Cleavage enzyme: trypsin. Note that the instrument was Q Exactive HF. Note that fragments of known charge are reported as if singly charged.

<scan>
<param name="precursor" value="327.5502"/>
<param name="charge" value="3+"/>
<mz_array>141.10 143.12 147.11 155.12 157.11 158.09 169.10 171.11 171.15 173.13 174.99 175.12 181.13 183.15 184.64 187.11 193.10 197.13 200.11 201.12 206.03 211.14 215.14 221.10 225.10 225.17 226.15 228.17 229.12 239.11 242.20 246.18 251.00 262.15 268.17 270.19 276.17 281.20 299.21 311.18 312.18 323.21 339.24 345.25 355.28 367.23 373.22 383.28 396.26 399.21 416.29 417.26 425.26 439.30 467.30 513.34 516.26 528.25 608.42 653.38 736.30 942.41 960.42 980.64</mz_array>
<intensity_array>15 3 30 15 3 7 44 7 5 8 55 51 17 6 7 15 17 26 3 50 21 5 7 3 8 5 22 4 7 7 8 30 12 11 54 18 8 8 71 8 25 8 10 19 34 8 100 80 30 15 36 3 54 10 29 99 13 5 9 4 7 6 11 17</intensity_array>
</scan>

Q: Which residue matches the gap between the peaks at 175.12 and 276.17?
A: Gap: 101.05 | Match: threonine (T) | Residue mass: 101.05

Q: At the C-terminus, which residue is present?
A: Arginine, R.

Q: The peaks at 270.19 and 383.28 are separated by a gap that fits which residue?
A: Spacing 113.09 -> leucine or isoleucine (L/I), residue mass 113.08.

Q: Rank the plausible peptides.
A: RILPKPTR
Reliability: near certain
Lower-ranked matches: none

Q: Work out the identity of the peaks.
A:
175.12 y1
276.17 y2
373.22 y3
187.11 y3++
270.19 b2
383.28 b3
608.42 b5
157.11 y1-H2O
158.09 y1-NH3
242.20 a2
355.28 a3
980.64 precursor
323.21 internal PKP
339.24 internal LPK

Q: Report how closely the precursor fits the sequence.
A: The computed m/z is 327.5503; the error is therefore -0.3 ppm.

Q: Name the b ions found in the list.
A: b2, b3 and b5.

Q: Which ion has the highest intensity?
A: m/z: 373.22 | Ion: y3 | Description: the last 3 residues (PTR), charge 1+

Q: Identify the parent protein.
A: Small ribosomal subunit protein eS7 (Rps7, P62082), residues 99 to 106.